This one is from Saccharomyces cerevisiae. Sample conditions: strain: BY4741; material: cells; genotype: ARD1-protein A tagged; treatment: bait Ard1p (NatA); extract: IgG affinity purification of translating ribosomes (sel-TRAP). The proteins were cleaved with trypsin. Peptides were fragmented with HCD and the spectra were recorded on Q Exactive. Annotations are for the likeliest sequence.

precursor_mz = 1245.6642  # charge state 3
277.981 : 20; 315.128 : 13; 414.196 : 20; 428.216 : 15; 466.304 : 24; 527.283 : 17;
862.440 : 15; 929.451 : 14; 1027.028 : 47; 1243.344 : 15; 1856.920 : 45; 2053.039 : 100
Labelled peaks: {"y17": 1856.920, "y19": 2053.039, "y19 2+": 1027.028, "b4": 414.196, "b5": 527.283, "b8": 862.440, "internal ADQ": 315.128, "internal ADQI": 428.216, "internal PLAAL": 466.304}
Assignment: VADQIATYLEPLAALLPVPGDTPLDINKDEVTTNK [0.60]
Neutral mass: 3733.971 Da